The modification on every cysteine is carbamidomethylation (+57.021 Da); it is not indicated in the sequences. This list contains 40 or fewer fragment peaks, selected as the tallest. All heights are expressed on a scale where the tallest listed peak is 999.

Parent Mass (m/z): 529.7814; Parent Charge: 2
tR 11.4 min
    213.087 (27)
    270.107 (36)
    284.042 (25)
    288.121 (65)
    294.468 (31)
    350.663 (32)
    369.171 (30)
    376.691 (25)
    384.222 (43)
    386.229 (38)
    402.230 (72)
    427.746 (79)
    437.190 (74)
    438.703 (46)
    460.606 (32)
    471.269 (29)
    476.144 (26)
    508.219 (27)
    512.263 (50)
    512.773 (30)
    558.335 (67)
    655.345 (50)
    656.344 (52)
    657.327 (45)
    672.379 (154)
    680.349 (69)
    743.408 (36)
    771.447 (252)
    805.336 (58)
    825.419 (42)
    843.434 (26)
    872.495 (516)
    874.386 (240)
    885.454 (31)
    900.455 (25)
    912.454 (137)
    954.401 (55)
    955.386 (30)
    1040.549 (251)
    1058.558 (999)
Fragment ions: y4 (402.230), y5 +R (558.335), y6 +N (672.379), y7 +V (771.447), y7++ (386.229), y8 +T (872.495), b3 +GET (288.121), b6 +VNR (657.327), b8 +PA (825.419), b9 +S (912.454), y4-H2O (384.222), y6-NH3 (655.345), y8-H2O++ (427.746), b3-H2O (270.107), b4-H2O (369.171), precursor (1058.558), internal-TVNR (471.269)
Candidates: {"GETVNRPASK": 0.99}
Mods: none; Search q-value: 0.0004; Protein: DNA-binding protein HU (hup, B8GX11); Protein positions: 67-76; Observed mass: 1057.548 Da; Termini: one end was not made by the enzyme; Stretches of unproven order: G1-E2, P7-A8

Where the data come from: The sample originates from Caulobacter vibrioides NA1000. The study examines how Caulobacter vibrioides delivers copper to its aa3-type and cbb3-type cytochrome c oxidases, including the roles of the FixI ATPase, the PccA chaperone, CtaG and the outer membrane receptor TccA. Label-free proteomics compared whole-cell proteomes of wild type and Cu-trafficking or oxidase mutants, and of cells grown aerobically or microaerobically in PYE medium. Experimental condition: strain: NA1000; material: whole cells. Digestion: trypsin. Spectrometer: timsTOF Pro.